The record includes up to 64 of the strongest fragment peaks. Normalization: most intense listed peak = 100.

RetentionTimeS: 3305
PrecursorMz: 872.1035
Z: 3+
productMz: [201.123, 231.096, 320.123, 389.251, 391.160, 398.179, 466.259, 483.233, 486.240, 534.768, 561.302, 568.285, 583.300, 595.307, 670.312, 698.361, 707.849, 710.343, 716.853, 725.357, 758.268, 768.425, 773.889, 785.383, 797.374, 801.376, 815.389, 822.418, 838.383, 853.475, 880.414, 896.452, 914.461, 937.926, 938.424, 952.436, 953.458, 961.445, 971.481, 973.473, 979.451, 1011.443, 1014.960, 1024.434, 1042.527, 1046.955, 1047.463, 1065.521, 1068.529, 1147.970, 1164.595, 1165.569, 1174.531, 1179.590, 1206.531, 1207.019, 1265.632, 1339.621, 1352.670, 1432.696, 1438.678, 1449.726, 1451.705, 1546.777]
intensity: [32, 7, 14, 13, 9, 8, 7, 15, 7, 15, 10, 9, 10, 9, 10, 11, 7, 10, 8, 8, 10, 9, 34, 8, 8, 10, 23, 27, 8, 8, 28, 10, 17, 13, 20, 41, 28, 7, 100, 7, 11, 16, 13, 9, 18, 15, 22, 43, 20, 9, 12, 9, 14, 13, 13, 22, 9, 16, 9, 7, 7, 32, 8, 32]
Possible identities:
- KGSGIAEGDVGPPPSTVINQN(deam)ETFAK, 0.95
Mods: deamidation on N21
Calculated monoisotopic mass: 2613.2922 Da
Explained intensity: 57%
Cleavages seen: 14 of 25
Precursor neutral mass: 2613.289 Da
Explained peaks:
971.48: b11
1065.52: y9
952.44: y8
773.89: y14^2+
201.12: y2-NH3
1546.78: y14
1449.73: y13
953.46: b11-H2O
822.42: y15^2+
815.39: b9
1068.53: b12
914.46: b10
534.77: b12^2+
1164.60: y10
583.30: b13^2+
896.45: b10-H2O
710.34: y6
1165.57: b13
595.31: y5
1265.63: y11
1352.67: y12
838.38: y7
797.37: b9-H2O
716.85: b16-H2O^2+
725.36: y13^2+
231.10: internal-ET
466.26: y4
1432.70: b16-H2O
486.24: b11^2+

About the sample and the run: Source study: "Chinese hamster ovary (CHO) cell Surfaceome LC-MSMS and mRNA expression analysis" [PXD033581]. The analysed material came from Cricetulus griseus. Sample details: strain: CHO cells; material: cells; extract: cell surface capture N-glycopeptides (biotin hydrazide, streptavidin, PNGaseF release). The proteins were cleaved with trypsin. Measured on Q Exactive HF-X.